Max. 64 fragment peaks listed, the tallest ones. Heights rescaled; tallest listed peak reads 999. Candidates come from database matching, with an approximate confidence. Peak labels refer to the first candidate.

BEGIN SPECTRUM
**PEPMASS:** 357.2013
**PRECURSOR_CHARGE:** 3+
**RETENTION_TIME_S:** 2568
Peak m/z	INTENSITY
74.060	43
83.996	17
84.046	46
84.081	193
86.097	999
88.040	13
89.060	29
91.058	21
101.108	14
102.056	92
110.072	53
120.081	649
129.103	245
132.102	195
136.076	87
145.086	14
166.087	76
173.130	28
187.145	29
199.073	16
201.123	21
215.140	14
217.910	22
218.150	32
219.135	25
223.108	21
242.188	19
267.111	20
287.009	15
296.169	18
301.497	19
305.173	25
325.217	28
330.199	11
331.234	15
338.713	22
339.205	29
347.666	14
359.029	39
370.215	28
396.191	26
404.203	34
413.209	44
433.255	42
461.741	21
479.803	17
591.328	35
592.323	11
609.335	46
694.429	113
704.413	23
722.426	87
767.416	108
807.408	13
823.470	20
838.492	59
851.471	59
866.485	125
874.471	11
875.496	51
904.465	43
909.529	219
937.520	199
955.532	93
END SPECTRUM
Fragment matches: y1 132.102 | y2 219.135 | b2 242.188 | b5 609.335 | b5²⁺ 305.173 | b6 722.426 | b7 851.471 | y2-H2O 201.123 | b5-H2O 591.328 | b5-H2O²⁺ 296.169 | b6-H2O 704.413 | a1 101.108 | a6 694.429 | a7 823.470 | imm T 74.060 | imm E-H2O 84.046 | imm K-NH3 84.081 | imm L/I 86.097 | imm E 102.056 | imm H 110.072
Call: KIHETIESI (0.99)
Modifications: none
Molecular formula: C47H80N12O16
Monoisotopic mass: 1068.5815 Da
Bond coverage: 5 of 8
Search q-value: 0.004
Neutral mass: 1068.582 Da
Order taken from the database: K1-I2, H3-T5

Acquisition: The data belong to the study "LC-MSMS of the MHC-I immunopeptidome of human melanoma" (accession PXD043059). Sample organism: Homo sapiens. The sample: extract: MHC class I immunoprecipitated peptides. The analysis was done without digesting the sample with a protease. Acquisition was done on orbitrap.